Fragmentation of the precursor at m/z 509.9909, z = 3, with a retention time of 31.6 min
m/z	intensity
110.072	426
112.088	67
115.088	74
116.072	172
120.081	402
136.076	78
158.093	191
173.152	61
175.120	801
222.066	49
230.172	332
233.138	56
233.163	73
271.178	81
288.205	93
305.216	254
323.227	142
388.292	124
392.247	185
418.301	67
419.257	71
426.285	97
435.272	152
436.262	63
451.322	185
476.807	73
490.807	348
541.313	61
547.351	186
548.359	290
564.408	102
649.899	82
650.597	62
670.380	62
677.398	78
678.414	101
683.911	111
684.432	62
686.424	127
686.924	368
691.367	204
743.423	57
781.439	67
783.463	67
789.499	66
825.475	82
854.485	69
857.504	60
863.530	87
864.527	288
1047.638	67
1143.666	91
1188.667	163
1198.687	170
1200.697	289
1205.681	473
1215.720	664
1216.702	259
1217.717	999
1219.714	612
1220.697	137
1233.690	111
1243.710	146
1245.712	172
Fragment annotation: 175.120 -> y1+ +R, 288.205 -> y2+ +L, 435.272 -> y3+ +F, 548.359 -> y4+ +I, 677.398 -> y5+ +E, 419.257 -> b1+ +(+304.21)-N, 426.285 -> b2++ +K(+304.21), 490.807 -> b3++ +E, 547.351 -> b4++ +I, 158.093 -> y1-NH3+, 271.178 -> y2-NH3+, 112.088 -> imm. R-NH3, 120.081 -> imm. F, 305.216 -> intact tag
Proposed sequence: (+304.21)-NK(+304.21)EIFLR
Assignment confidence: very strong
Modifications: a TMTpro tag on the N-terminus and a TMTpro tag on K2
Elemental formula: C58[13C]14H120N14[15N]4O17
Monoisotopic mass: 1526.9430 Da
Mass error: +5.1 ppm
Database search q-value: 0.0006

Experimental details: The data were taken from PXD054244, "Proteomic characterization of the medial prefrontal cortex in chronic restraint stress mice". Sample from Mus musculus. The sample: material: medial prefrontal cortex. Proteins were cut into peptides with trypsin. The peptides were measured on Orbitrap Fusion Lumos.